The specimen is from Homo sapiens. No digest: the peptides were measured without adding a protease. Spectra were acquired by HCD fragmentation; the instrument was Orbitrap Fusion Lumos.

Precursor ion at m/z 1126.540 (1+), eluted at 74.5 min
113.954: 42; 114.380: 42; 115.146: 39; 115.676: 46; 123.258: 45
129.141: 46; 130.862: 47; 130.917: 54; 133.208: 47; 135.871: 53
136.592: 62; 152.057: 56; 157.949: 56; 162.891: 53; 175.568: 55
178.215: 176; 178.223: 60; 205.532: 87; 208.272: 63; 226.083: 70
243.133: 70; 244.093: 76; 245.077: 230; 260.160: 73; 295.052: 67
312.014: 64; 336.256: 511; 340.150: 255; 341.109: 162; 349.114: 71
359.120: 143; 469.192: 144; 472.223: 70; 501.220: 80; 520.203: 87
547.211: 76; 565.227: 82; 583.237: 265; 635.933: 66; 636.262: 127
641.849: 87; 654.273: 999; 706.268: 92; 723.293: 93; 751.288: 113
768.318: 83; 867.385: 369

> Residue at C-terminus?
That is leucine or isoleucine (L/I).

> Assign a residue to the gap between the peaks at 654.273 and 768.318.
The difference is 114.045, which corresponds to asparagine (N), residue mass 114.043.

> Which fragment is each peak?
226.083: internal-EN-H2O
244.093: internal-EN
245.077: internal-DE
260.160: y(2)
340.150: b(3)
341.109: internal-DEN-H2O
359.120: internal-DEN
469.192: b(4)
565.227: b(5)-H2O
583.237: b(5)
636.262: b(6)-H2O
654.273: b(6)
751.288: b(7)-NH3
768.318: b(7)
867.385: b(8)

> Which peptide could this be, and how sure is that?
[-17.0265]-QLDENANVQL, 0.99

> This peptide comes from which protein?
Cytochrome P450 1A1 (CYP1A1, P04798), residues 293 to 302.

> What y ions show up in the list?
y2.

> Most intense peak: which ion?
The signal at m/z 654.273 is annotated b(6): the first 6 residues (QLDENA), charge 1+.

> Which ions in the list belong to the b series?
b3, b4, b5, b6, b7 and b8.